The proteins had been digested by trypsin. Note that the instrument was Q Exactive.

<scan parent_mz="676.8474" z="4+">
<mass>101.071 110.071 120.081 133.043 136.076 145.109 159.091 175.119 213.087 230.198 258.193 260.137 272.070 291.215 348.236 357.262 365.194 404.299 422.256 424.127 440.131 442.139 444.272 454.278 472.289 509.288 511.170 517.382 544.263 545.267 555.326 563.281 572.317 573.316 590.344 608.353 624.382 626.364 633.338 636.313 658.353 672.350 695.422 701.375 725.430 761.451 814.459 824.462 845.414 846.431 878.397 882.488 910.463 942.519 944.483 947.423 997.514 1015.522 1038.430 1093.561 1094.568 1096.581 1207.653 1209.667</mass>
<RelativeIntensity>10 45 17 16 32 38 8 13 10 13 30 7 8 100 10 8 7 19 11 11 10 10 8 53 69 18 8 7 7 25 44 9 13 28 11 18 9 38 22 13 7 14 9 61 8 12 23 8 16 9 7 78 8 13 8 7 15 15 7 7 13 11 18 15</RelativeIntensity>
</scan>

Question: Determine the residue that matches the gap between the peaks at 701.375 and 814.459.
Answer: With a residue mass of 113.084, leucine or isoleucine (L/I) matches the gap of 113.084.

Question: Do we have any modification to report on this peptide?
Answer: Yes. The peptide carries the following: an iTRAQ 4-plex tag on the N-terminus, carbamidomethylation on C15 and an iTRAQ 4-plex tag on K20.

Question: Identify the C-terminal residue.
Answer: Lysine (K).

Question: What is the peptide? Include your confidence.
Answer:
  [iTRAQ4plex]-IWEQIQPDLHTNAEC[Carbamidomethyl]VATYK[iTRAQ4plex] | very strong

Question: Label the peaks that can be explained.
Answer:
291.215,y1
454.278,y2
555.326,y3
626.364,y4
725.430,y5
258.193,b1
444.272,b2
573.316,b3
701.375,b4
814.459,b5
942.519,b6
910.463,b14++
608.353,y4-H2O
230.198,a1
672.350,precursor-H2O++++
213.087,PD internal
101.071,imm. Q
110.071,imm. H
133.043,imm. C(cam)
136.076,imm. Y
159.091,imm. W
145.109,intact tag